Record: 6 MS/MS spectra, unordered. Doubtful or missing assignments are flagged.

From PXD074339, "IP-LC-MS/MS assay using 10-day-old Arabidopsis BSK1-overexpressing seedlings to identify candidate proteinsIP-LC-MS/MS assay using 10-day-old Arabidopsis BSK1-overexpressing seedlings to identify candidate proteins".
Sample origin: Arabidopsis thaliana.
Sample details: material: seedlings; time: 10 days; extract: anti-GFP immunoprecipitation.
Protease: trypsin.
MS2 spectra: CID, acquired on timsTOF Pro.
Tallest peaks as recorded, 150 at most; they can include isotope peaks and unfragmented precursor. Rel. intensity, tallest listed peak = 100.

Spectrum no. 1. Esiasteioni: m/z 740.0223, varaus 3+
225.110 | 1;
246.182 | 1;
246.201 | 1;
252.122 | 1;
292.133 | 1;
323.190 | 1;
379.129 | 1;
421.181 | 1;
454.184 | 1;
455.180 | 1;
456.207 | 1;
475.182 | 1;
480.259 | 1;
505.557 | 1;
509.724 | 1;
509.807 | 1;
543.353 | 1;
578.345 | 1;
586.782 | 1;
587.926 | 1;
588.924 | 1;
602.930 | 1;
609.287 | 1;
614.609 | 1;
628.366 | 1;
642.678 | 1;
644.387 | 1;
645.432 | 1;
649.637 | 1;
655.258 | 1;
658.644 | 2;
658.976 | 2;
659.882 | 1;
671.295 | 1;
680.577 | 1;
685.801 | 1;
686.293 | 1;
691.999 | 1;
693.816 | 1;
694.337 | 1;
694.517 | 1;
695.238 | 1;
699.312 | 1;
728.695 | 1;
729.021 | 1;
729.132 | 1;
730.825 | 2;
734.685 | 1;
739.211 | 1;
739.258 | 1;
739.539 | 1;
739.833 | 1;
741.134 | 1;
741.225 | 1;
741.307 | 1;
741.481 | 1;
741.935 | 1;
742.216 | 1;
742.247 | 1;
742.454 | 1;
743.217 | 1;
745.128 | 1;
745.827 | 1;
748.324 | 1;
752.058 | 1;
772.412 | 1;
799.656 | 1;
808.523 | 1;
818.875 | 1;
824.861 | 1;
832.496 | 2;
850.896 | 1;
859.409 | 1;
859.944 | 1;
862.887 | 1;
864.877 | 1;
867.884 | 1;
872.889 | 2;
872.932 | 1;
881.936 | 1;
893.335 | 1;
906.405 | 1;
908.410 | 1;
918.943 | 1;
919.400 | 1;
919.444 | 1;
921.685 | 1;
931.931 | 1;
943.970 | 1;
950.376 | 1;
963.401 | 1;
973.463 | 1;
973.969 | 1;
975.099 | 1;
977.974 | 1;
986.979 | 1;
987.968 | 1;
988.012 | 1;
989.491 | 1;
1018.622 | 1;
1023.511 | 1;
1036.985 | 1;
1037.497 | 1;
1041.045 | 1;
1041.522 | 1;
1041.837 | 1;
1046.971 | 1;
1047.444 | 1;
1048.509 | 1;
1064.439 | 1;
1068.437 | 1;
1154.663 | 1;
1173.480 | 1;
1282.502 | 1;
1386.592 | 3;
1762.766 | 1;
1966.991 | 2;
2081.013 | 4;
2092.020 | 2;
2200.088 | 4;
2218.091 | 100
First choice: [Carbamidomethyl]-HNSYTC[Carbamidomethyl]EATHKTSTSPIVK [10%] / HNSYTC[Carbamidomethyl]EATH[Carbamidomethyl]KTSTSPIVK [10%] / HNSYTC[Carbamidomethyl]EATHK[Carbamidomethyl]TSTSPIVK [10%] / H[Carbamidomethyl]NSYTC[Carbamidomethyl]EATHKTSTSPIVK [5%]
The doubt is over which residue is modified.
Identified fragments under the best match: 246.182 y2 +VK | 543.353 y5 +SPI | 644.387 y6 +T | 475.182 b7 2+ | 1386.592 b11 | 1762.766 b15 | 379.129 b3-NH3

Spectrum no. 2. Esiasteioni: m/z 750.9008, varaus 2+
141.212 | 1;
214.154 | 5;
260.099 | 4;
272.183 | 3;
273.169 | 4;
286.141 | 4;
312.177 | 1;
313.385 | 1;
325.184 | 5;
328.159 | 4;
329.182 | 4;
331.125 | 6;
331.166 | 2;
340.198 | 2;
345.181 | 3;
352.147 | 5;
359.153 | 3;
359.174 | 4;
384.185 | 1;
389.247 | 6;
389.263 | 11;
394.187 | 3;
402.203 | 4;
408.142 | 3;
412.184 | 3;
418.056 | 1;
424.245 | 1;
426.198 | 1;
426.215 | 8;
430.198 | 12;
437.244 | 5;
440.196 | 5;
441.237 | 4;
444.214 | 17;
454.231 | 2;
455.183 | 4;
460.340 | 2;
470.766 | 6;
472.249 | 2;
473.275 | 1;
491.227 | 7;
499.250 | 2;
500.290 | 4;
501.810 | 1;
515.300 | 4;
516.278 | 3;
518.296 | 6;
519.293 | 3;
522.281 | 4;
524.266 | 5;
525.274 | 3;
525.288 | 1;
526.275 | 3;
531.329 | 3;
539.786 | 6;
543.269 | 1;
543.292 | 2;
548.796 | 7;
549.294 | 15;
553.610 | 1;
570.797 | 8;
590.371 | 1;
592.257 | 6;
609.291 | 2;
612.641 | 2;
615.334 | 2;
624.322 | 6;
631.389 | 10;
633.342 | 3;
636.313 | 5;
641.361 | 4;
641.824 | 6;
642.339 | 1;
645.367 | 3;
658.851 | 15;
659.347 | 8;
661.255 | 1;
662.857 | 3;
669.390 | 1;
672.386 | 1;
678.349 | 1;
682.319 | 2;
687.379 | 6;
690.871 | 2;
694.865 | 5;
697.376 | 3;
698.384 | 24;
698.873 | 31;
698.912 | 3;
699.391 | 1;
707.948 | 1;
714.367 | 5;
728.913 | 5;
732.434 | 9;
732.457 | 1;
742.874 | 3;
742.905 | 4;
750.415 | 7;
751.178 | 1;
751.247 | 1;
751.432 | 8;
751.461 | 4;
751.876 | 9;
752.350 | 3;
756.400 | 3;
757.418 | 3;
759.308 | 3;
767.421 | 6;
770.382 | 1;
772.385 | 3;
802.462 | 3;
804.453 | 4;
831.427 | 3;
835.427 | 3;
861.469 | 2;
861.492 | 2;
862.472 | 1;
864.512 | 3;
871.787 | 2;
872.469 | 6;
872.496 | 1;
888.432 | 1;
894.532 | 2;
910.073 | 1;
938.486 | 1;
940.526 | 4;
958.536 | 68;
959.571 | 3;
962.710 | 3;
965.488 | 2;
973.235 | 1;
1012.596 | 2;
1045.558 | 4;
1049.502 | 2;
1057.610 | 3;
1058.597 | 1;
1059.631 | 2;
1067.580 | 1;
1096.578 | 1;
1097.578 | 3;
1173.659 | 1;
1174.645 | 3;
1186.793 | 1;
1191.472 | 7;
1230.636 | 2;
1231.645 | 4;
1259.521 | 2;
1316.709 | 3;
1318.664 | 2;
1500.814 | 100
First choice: IASGDVPETIEGK[Carbamidomethyl]K [65%]
Identified fragments: 389.247 y3 +GK[Carbamidomethyl]K | 518.296 y4 +E | 631.389 y5 +I | 732.434 y6 +T | 861.469 y7 +E | 958.536 y8 +P | 1057.610 y9 +V | 615.334 y11 2+ +GD | 1316.709 y12 +S | 658.851 y12 2+ | 329.182 b4 | 444.214 b5 +D | 543.292 b6 +V | 500.290 y4-H2O | 940.526 y8-H2O | 470.766 y8-H2O 2+ | 426.198 b5-H2O | 965.488 b10-H2O | 1500.814 parent | 441.237 int. PETI | 659.347 y12 2+ 13C | 862.472 y7 13C

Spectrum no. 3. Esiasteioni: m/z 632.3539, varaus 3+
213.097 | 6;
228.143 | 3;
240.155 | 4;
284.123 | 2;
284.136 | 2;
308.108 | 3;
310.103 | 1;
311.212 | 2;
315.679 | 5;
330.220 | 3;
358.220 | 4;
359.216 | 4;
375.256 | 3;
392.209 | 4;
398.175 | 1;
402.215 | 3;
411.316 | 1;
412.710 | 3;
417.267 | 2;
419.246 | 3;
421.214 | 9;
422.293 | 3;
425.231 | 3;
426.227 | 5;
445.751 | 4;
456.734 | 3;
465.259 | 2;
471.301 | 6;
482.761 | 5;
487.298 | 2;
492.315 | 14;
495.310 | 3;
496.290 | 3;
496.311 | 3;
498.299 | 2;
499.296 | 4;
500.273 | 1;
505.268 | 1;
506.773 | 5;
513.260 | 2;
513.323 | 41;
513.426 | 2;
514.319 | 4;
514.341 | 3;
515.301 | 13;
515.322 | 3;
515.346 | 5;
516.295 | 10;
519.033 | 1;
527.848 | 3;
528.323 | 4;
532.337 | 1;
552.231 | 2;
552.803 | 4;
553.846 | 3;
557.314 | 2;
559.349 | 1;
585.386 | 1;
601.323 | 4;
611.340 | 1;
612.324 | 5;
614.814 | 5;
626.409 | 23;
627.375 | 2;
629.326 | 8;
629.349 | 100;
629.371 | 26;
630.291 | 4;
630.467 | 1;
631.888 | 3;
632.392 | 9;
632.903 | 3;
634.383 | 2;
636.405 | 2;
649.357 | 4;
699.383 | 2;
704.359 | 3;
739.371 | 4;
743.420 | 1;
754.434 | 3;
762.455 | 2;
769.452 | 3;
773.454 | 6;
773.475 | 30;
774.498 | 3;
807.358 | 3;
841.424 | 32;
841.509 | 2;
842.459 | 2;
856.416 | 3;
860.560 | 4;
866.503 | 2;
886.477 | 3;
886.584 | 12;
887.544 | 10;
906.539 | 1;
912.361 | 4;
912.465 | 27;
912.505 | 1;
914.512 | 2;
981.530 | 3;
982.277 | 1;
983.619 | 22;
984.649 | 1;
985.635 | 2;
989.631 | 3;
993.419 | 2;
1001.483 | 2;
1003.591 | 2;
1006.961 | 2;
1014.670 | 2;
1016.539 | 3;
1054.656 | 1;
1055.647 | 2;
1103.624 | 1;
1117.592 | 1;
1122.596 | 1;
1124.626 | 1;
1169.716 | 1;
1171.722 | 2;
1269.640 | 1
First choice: [Carbamidomethyl]-RSTLNPDAPLFIPAAVR [70%]
Identified fragments: 513.323 y5 | 626.409 y6 +I | 773.475 y7 +F | 983.619 y9 +PL | 492.315 y9 2+ | 1054.656 y10 +A | 402.215 b3 +[Carbamidomethyl]-RST | 515.301 b4 +L | 629.349 b5 +N | 841.424 b7 +PD | 421.214 b7 2+ | 912.465 b8 +A | 456.734 b8 2+ | 505.268 b9 2+ +P | 1122.596 b10 +L | 496.290 y5-NH3 | 284.136 b2-NH3 | 611.340 b5-H2O | 612.324 b5-NH3 | 412.710 b7-NH3 2+ | 552.803 b10-H2O 2+ | 358.220 int. PLF | 398.175 int. NPDA | 471.301 int. PLFI

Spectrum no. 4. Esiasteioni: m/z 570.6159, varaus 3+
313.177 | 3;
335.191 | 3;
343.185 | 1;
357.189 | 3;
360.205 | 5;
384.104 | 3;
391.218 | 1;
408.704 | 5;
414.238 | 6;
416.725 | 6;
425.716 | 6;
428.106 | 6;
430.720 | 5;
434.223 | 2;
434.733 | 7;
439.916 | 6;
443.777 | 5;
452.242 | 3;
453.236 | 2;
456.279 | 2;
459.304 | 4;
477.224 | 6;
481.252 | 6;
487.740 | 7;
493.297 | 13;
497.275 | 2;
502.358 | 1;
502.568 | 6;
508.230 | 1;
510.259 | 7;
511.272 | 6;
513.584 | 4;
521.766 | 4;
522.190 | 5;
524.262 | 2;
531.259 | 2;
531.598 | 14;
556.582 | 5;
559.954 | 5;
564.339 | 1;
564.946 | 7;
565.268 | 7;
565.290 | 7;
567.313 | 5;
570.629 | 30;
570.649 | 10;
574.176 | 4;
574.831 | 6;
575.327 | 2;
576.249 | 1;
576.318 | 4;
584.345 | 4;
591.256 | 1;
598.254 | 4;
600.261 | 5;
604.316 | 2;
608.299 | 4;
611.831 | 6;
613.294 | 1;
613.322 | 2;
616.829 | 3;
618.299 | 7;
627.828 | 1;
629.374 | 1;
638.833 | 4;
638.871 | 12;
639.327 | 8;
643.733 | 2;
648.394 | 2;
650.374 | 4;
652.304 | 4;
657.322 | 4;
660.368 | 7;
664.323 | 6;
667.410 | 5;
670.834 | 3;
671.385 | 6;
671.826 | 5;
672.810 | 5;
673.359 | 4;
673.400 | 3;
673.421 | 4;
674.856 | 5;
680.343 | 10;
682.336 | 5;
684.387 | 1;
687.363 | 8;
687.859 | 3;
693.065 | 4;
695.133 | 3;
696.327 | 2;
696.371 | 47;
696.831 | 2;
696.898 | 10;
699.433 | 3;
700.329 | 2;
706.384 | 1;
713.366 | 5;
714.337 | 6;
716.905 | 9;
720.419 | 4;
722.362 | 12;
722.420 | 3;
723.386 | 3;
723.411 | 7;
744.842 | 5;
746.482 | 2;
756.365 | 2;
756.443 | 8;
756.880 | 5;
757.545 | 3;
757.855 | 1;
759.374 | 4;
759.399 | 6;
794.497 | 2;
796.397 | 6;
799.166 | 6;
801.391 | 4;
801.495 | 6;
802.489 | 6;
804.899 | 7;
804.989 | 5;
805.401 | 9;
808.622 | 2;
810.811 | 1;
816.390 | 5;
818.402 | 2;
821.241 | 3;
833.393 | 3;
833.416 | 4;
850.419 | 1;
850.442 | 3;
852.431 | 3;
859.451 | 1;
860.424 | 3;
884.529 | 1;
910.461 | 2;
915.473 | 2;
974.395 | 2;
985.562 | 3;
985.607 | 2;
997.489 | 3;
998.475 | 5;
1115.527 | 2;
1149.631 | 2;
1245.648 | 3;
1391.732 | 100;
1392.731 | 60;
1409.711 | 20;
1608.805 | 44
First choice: none found

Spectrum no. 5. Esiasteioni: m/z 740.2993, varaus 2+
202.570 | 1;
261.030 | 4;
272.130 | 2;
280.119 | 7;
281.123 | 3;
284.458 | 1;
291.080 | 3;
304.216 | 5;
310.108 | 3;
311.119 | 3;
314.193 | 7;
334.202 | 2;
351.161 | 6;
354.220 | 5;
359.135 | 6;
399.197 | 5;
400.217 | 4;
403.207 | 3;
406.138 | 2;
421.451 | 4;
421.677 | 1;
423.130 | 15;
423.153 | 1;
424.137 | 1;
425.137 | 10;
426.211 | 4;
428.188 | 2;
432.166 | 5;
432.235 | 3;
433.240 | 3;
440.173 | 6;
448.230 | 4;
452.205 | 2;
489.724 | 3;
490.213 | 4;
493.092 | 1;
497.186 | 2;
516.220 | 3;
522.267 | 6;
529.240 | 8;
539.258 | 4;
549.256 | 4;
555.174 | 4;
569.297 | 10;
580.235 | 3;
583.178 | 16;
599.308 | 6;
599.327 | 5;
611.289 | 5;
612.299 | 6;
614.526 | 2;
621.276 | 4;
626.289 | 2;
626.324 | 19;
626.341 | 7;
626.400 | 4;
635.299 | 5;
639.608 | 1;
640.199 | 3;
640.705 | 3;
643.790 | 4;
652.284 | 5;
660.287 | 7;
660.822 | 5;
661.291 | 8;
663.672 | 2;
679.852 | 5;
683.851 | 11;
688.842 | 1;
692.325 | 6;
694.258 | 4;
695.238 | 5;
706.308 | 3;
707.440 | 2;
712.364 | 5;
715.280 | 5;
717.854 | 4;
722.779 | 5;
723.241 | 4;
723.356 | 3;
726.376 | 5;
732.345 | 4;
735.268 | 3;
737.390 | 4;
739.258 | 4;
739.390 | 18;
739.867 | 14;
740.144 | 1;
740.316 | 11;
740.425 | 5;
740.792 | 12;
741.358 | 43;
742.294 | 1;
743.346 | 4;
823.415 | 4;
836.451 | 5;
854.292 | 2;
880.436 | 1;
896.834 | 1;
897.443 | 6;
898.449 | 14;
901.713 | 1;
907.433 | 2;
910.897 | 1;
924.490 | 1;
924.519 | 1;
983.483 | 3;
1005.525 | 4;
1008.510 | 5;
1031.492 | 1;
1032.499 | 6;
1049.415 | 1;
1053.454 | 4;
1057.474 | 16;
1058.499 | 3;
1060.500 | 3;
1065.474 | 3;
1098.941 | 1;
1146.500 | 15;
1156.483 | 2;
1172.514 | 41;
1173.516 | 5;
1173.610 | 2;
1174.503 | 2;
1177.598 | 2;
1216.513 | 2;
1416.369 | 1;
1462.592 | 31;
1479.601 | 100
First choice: C[Carbamidomethyl]FN[Deamidated]C[Carbamidomethyl]GVDGHWAR [80%]
Identified fragments: 432.235 y3 +WAR | 569.297 y4 +H | 626.324 y5 +G | 897.443 y8 +GVD | 1057.474 y9 +C[Carbamidomethyl] | 529.240 y9 2+ | 1172.514 y10 +N[Deamidated] | 660.287 y11 2+ +F | 423.130 b3 +C[Carbamidomethyl]FN[Deamidated] | 583.178 b4 +C[Carbamidomethyl] | 640.199 b5 +G | 854.292 b7 +VD | 280.119 a2 | 555.174 a4 | 1479.601 parent | 281.123 a2 13C | 424.137 b3 13C | 1173.516 y10 13C

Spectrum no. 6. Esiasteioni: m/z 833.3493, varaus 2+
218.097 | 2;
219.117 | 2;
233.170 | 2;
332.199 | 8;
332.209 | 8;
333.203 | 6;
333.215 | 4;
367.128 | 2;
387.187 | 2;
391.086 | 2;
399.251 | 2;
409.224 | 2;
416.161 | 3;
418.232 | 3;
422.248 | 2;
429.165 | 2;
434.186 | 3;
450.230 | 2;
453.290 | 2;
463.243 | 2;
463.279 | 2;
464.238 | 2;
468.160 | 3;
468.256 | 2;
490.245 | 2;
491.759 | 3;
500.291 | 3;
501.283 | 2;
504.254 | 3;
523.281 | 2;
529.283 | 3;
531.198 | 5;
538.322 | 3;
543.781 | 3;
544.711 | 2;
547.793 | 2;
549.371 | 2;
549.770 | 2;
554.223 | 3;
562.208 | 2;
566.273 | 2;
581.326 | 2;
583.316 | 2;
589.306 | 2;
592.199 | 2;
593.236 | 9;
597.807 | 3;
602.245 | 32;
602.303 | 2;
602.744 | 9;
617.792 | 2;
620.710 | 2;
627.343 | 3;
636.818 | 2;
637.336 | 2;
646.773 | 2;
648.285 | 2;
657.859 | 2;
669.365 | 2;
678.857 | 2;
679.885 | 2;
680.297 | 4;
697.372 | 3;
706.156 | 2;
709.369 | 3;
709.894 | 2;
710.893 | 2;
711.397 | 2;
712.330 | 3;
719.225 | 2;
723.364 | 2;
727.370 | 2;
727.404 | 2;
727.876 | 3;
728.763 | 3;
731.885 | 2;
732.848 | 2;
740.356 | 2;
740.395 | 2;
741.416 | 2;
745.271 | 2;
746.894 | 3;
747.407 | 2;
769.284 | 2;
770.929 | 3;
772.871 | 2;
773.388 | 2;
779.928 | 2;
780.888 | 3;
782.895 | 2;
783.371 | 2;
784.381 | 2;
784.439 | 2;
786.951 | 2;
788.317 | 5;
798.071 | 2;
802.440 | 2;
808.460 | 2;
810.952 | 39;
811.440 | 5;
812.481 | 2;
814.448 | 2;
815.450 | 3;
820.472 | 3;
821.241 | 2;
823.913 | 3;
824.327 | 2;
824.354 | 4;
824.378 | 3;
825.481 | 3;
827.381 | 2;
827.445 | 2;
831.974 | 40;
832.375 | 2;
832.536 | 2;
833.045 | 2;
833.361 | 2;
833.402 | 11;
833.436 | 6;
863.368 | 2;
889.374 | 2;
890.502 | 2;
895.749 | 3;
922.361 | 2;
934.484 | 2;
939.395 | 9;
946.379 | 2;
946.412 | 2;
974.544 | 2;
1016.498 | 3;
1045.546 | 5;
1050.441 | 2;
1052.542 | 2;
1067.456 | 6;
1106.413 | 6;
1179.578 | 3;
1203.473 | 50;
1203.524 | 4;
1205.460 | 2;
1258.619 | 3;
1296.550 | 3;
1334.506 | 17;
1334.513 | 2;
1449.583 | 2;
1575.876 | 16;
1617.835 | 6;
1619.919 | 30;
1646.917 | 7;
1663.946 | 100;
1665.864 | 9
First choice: AFIMPC[Carbamidomethyl]GTC[Carbamidomethyl]SYC[Carbamidomethyl]AK [80%]
Identified fragments: 788.317 y6 | 889.374 y7 +T | 946.379 y8 +G | 1106.413 y9 +C[Carbamidomethyl] | 1203.473 y10 +P | 602.245 y10 2+ | 1334.506 y11 +M | 219.117 b2 +AF | 332.199 b3 +I | 463.243 b4 +M | 544.711 y9-H2O 2+ | 593.236 y10-H2O 2+ | 824.354 parent-H2O 2+ | 833.361 parent 2+ | 416.161 int. PC[Carbamidomethyl]GT | 602.744 y10 2+ 13C